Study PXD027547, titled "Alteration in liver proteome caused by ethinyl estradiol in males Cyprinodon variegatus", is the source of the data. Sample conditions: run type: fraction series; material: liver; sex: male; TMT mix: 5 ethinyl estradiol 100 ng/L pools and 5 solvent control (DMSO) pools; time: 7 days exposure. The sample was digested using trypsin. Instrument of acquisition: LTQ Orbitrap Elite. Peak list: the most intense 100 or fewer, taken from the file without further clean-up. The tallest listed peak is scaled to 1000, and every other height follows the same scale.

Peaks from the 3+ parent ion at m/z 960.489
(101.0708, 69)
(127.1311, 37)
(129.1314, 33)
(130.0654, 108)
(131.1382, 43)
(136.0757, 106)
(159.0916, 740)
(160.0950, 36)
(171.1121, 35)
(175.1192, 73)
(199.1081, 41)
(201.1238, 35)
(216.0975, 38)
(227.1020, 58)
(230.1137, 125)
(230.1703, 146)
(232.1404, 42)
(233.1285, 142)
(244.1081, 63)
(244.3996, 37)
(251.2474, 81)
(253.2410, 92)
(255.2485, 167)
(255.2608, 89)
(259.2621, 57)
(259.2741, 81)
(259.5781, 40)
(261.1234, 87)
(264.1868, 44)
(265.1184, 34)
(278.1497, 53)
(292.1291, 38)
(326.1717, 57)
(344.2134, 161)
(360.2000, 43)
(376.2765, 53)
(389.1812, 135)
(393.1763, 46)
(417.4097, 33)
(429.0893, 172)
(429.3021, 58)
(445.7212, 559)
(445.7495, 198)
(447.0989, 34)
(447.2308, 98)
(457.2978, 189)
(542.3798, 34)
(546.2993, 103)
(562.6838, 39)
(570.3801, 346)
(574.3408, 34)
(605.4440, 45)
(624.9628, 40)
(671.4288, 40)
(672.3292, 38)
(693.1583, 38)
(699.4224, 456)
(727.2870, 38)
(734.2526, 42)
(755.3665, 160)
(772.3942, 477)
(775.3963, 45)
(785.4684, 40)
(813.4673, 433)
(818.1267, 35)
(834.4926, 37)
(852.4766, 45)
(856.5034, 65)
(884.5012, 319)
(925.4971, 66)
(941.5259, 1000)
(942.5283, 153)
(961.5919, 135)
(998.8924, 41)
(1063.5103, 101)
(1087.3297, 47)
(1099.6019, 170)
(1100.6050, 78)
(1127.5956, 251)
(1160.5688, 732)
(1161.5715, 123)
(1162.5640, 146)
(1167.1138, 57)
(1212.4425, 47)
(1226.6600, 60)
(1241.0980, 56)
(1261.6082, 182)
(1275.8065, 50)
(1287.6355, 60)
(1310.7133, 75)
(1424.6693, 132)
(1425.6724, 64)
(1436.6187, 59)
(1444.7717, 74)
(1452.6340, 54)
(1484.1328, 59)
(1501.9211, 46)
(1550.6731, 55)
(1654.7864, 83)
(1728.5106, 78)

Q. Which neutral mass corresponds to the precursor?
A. 2878.445 Da, the result of (m/z minus 1.00728) times 3.

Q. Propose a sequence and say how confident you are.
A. [TMT6plex]-NLLENAGWVTQYTPYQPEVSQGR 0.99

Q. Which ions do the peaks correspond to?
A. b7+ at 941.5259; immonium W at 159.0916; y10+ at 1160.5688; y7+ at 772.3942; b4+ at 699.4224; b5+ at 813.4673; b3+ at 570.3801; b6+ at 884.5012; b8+ at 1127.5956; b2+ at 457.2978; y11+ at 1261.6082; a8+ at 1099.6019; b1+ at 344.2134; y7-NH3+ at 755.3665; b7+ isotope at 942.5283; tag ion at 230.1703; internal-PY-CO at 233.1285; internal-PYQ at 389.1812; y12+ at 1424.6693; internal-TQ at 230.1137; y10+ isotope at 1161.5715; immonium Y at 136.0757; y5+ at 546.2993; y9+ at 1063.5103; y4+ at 447.2308; internal-PY at 261.1234; a8+ isotope at 1100.6050; y1+ at 175.1192; immonium Q at 101.0708; a6+ at 856.5034; y12+ isotope at 1425.6724; internal-GW at 244.1081; b9+ at 1226.6600; internal-PE at 227.1020; a2+ at 429.3021; internal-PEV at 326.1717; internal-TQY at 393.1763; reporter at 131.1382; y3+ at 360.2000; y2+ at 232.1404; internal-TP at 199.1081; a4+ at 671.4288; a5+ at 785.4684; internal-QY at 292.1291; internal-SQ at 216.0975; reporter at 127.1311; immonium W isotope at 160.0950; internal-TP-CO at 171.1121; internal-VT at 201.1238; a3+ at 542.3798; internal-YT at 265.1184; reporter at 129.1314

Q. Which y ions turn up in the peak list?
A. y1, y2, y3, y4, y5, y7, y9, y10, y11 and y12.

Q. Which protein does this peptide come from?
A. Glycine cleavage system P protein (A0A3Q2D4F9), residues 198 to 220; it is shared, with other genes numbering 2.